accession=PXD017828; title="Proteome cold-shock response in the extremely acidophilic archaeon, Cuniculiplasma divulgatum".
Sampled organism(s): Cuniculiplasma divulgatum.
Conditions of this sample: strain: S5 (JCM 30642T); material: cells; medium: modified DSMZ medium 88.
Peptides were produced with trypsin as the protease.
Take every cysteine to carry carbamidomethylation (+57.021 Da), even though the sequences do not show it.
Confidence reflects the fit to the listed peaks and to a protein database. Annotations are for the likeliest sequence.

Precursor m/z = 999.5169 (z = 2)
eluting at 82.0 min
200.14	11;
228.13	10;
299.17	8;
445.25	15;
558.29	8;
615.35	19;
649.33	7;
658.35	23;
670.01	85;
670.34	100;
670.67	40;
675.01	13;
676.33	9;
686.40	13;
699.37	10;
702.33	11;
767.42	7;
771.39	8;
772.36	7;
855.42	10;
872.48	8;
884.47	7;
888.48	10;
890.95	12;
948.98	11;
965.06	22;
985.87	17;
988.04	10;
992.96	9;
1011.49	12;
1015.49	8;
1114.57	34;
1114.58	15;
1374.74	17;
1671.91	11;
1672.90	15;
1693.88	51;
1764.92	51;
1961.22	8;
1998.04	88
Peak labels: [(445.25, "y4"), (615.35, "y6 +GL"), (686.40, "y7 +A"), (888.48, "y9 +AM"), (1114.57, "y11 +PE"), (699.37, "y14^2+ +GLL"), (771.39, "b8"), (884.47, "b9 +L"), (1998.04, "prec")]
Putative IDs:
1) DGSEVIGLLPEAMAGLVGNR (prob. 90%)
PTMs: none
Formula: C85H144N24O29S
Calculated monoisotopic mass: 1997.0252 Da
Error: -3.0 ppm
Intensity explained: 25%
Backbone bonds with an ion: 7 of 19
Source protein: DUF302 domain-containing protein (CPM_1715, A0A1N5WBT8)
Protein positions: 87-106
Species: Cuniculiplasma divulgatum